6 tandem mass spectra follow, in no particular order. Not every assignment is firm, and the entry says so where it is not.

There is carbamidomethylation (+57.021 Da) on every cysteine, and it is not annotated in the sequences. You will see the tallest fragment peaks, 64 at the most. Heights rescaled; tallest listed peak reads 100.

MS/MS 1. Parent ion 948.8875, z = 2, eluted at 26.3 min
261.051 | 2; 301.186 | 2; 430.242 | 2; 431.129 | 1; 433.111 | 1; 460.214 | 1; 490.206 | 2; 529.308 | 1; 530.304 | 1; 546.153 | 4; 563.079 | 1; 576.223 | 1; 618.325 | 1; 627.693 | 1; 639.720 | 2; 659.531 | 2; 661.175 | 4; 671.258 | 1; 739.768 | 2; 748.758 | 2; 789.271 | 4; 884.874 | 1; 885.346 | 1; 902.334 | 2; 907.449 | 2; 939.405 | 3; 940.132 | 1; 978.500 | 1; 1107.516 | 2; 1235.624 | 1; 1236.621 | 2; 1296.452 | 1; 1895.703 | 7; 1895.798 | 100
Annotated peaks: no ion series assigned
Proposed peptides: unknown

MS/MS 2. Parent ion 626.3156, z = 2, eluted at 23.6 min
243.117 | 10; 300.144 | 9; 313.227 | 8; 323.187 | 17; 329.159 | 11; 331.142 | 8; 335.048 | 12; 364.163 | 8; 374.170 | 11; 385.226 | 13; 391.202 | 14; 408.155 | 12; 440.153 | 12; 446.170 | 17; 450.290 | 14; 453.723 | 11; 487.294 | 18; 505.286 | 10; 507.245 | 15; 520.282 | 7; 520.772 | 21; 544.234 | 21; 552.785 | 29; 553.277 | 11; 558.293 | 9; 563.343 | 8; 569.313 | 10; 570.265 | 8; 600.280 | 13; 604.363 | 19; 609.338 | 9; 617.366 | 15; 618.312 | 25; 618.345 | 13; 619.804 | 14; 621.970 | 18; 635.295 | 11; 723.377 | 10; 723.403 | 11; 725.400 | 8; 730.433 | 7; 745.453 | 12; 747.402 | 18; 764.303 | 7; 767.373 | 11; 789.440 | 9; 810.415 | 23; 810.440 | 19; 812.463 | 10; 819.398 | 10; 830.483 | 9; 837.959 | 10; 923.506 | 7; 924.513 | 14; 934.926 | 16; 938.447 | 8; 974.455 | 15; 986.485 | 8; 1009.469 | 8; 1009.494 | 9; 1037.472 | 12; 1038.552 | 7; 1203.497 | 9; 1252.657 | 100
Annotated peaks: [(450.290, "y3 +RFK"), (723.377, "y6 +SGE"), (810.415, "y7 +S"), (923.506, "y8 +L"), (553.277, "b10(2+)"), (618.345, "y5-18")]
Proposed peptides:
- DVNLSSGERFK 75%

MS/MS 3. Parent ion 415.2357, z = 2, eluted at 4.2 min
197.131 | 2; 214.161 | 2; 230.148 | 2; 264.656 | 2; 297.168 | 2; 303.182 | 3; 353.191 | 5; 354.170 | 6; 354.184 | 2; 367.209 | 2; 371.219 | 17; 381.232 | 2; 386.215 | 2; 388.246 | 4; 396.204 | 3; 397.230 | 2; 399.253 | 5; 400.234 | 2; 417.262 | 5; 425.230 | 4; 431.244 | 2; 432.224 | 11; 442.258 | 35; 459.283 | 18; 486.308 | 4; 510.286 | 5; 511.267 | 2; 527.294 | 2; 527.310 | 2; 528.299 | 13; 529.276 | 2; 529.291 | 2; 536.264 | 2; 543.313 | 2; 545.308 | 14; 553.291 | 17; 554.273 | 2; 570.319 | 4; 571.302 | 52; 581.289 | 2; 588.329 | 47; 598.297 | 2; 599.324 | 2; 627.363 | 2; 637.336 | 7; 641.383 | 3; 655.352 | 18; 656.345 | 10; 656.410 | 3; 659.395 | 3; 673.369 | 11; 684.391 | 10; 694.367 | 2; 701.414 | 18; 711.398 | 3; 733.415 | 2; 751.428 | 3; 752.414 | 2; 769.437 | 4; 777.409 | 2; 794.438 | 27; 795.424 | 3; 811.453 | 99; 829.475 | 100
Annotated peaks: [(388.246, "y3 +GRR"), (459.283, "y4 +A"), (230.148, "y4(2+)"), (588.329, "y5 +E"), (701.414, "y6 +I"), (655.352, "b6"), (371.219, "y3-17"), (442.258, "y4-17"), (570.319, "y5-18"), (571.302, "y5-17"), (684.391, "y6-17"), (353.191, "b3-18"), (354.170, "b3-17"), (214.161, "a2"), (627.363, "a6"), (829.475, "parent")]
Proposed peptides:
- QIEAGRR 95%
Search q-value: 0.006 | Residues the ladder does not order: G5-R6

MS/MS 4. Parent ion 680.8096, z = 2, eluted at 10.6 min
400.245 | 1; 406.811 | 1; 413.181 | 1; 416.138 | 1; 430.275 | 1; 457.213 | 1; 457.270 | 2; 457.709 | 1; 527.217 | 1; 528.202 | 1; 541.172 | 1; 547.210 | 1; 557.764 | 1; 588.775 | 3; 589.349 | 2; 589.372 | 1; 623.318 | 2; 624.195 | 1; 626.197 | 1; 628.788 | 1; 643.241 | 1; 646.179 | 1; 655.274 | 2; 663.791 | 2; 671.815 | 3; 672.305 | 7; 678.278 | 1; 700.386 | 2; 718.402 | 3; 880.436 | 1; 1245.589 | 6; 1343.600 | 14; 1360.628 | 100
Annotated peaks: [(457.213, "b4"), (672.305, "b7 +TGG"), (655.274, "b7-17"), (671.815, "parent-18(2+)")]
Proposed peptides:
- WVNGTGGDDPTNK 25%

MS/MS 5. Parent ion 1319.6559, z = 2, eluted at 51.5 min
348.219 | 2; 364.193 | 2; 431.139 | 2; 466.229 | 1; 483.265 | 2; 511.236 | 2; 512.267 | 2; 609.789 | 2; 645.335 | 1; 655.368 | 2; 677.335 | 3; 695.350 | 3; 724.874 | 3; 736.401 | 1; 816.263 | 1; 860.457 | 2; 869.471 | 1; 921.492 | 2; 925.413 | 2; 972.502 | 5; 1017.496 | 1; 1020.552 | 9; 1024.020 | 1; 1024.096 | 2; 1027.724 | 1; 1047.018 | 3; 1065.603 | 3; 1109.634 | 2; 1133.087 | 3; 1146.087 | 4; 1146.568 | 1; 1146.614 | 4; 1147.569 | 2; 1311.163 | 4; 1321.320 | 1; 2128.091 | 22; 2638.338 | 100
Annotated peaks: [(1133.087, "y20(2+)"), (511.236, "b4"), (2128.091, "b19"), (1311.163, "parent-17(2+)")]
Proposed peptides:
- EMIHRGIAPDTITYTSLIDGFCK 55%
- SLM[+15.9949]MPGSPSEAGLSRSLINRDTFR 15%
More than one sequence is compatible with the scan.

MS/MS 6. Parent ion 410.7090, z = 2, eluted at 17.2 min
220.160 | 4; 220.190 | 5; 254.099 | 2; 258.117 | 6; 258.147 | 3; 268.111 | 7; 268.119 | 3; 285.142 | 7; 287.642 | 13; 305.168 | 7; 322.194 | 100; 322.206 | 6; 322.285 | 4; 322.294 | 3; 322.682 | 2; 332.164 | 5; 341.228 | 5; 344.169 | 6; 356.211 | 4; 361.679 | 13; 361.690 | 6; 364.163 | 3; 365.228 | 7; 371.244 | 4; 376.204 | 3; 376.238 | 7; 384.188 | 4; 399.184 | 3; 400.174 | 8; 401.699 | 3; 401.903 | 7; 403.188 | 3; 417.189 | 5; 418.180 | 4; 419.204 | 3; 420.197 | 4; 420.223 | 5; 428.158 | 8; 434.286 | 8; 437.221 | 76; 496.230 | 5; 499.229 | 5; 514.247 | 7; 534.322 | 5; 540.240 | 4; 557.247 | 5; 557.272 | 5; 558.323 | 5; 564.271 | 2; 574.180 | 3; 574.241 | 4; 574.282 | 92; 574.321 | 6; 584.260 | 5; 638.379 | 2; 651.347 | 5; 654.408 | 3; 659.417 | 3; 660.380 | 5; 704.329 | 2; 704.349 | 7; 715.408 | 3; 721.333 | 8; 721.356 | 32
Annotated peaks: no ion series assigned
Proposed peptides: unidentified

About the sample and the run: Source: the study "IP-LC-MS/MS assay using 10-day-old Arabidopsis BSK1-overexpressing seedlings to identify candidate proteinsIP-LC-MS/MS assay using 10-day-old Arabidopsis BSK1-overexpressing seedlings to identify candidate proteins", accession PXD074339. This one is from Arabidopsis thaliana. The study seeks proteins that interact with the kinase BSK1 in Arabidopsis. Seedling proteins extracted in sucrose/Tris buffer, anti-GFP magnetic bead immunoprecipitation, DTT reduction, iodoacetamide alkylation, trypsin digestion; Easy-nLC 1200 coupled to timsTOF Pro LC-MS/MS. Recorded for this sample: material: seedlings; time: 10 days; extract: anti-GFP immunoprecipitation. The peptides come from proteins digested with trypsin. MS instrument: timsTOF Pro | fragmentation: CID.